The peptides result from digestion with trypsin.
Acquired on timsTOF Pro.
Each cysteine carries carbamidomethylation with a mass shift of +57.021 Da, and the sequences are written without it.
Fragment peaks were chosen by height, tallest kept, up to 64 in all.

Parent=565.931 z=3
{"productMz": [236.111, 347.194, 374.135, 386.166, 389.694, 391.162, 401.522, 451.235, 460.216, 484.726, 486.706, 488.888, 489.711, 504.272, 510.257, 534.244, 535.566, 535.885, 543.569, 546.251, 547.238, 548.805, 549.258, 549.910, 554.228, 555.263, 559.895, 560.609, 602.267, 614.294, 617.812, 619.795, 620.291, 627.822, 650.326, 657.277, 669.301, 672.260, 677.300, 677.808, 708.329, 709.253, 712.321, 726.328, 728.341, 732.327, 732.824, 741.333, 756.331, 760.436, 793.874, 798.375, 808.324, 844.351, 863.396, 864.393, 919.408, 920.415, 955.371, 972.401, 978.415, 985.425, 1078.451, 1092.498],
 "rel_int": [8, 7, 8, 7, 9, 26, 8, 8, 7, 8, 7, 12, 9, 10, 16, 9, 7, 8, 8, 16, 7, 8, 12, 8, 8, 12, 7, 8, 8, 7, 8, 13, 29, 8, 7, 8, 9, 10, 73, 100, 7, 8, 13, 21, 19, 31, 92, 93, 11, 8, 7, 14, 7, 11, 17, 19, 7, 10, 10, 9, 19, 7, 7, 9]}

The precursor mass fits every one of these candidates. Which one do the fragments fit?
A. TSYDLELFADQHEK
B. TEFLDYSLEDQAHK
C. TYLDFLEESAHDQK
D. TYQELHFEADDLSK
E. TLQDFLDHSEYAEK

E
b and y ion matches: 0 for A, 0 for B, 0 for C, 1 for D and 10 for E.

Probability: 0.99
Fragment assignments: 347.19 y3, 391.16 internal QDF, 489.71 y8++, 510.26 y4, 546.25 y9++, 619.80 y10++, 677.30 y11++, 677.81 y11++ iso1, 708.33 y6-H2O, 726.33 y6, 732.33 y12-H2O++, 732.82 y12-NH3++, 741.33 y12++, 863.40 y7, 978.42 y8